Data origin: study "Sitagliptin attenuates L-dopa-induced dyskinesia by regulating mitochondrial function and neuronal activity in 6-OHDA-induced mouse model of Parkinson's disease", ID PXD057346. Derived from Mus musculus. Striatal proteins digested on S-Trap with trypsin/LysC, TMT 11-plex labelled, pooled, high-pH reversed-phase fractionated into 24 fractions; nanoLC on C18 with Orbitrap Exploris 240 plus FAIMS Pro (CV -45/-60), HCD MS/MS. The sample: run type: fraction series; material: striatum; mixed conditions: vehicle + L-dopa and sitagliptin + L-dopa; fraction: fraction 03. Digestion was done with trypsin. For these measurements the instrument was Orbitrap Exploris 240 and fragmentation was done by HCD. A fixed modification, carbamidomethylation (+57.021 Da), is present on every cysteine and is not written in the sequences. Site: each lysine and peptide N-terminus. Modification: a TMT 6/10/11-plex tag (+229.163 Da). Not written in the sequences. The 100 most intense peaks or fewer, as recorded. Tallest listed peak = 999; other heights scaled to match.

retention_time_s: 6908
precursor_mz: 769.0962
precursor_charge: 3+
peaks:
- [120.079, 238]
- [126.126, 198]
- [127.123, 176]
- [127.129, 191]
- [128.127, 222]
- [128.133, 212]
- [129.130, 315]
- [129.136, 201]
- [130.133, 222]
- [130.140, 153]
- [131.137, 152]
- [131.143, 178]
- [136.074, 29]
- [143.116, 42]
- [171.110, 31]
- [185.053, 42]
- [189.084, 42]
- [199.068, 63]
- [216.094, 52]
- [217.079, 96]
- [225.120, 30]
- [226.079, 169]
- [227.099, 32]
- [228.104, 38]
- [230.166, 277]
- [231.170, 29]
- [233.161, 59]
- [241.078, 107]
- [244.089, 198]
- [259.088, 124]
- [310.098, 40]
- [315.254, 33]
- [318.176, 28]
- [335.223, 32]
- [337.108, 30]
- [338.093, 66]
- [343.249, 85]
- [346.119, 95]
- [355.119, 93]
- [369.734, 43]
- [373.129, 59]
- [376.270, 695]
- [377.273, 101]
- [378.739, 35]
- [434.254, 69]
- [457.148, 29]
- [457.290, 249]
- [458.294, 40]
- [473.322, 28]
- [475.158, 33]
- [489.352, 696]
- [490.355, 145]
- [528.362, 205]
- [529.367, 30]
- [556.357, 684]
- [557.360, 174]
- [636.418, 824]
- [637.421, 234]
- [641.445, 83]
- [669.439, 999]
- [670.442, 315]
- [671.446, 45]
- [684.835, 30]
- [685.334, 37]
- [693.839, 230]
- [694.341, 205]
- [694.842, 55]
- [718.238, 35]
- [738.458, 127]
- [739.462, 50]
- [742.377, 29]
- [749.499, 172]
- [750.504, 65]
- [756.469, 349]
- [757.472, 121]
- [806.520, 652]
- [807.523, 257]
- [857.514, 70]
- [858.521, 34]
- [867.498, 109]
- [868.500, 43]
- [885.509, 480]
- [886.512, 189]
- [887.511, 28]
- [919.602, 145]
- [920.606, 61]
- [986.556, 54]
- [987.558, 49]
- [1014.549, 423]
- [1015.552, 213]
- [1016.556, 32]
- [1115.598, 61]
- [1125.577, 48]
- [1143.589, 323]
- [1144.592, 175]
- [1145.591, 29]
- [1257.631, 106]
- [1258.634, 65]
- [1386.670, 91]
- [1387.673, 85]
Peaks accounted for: 376.270 -> y1; 489.352 -> y2; 636.418 -> y3; 749.499 -> y4; 806.520 -> y5; 919.602 -> y6; 343.249 -> b1; 457.290 -> b2; 556.357 -> b3; 669.439 -> b4; 756.469 -> b5; 885.509 -> b6; 1014.549 -> b7; 1143.589 -> b8; 1257.631 -> b9; 1386.670 -> b10; 738.458 -> b5-H2O; 867.498 -> b6-H2O; 1125.577 -> b8-H2O; 315.254 -> a1; 528.362 -> a3; 641.445 -> a4; 857.514 -> a6; 986.556 -> a7; 1115.598 -> a8; 143.116 -> internal LG-CO; 171.110 -> internal LG; 189.084 -> internal SE-CO; 199.068 -> internal SE-H2O; 216.094 -> internal EN-CO; 217.079 -> internal SE; 226.079 -> internal EN-H2O; 241.078 -> internal EE-H2O; 244.089 -> internal EN; 259.088 -> internal EE; 318.176 -> internal GLF; 346.119 -> internal SEE; 355.119 -> internal EEN-H2O; 373.129 -> internal EEN; 475.158 -> internal SEEE; 120.079 -> Imm-F; 230.166 -> cleaved tag; 126.126 -> tag reporter; 127.123 -> tag reporter; 127.129 -> tag reporter; 128.127 -> tag reporter; 128.133 -> tag reporter; 129.130 -> tag reporter; 129.136 -> tag reporter; 130.133 -> tag reporter; 130.140 -> tag reporter; 131.137 -> tag reporter; 131.143 -> tag reporter; 231.170 -> cleaved tag iso1; 377.273 -> y1 iso1; 458.294 -> b2 iso1; 490.355 -> y2 iso1; 529.367 -> a3 iso1; 557.360 -> b3 iso1; 637.421 -> y3 iso1; 670.442 -> b4 iso1; 671.446 -> b4 iso2; 739.462 -> b5-H2O iso1; 750.504 -> y4 iso1; 757.472 -> b5 iso1; 807.523 -> y5 iso1; 858.521 -> a6 iso1; 868.500 -> b6-H2O iso1; 886.512 -> b6 iso1; 887.511 -> b6 iso2; 920.606 -> y6 iso1; 987.558 -> a7 iso1; 1015.552 -> b7 iso1; 1016.556 -> b7 iso2; 1144.592 -> b8 iso1; 1145.591 -> b8 iso2; 1258.634 -> b9 iso1; 1387.673 -> b10 iso1
Best match: LNVISEEENELGLFLK
Conf.: secure
Mods: only the fixed ones; Chemical formula: C99[13C]8H175N21[15N]2O32; Calculated monoisotopic mass: 2304.2983 Da; Error: -13.6 ppm; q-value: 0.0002; Protein: Islet cell autoantigen 1-like protein (Ica1l, Q3TY65); Location: 77-92; Species: Mus musculus; Residues whose order the peaks leave open: none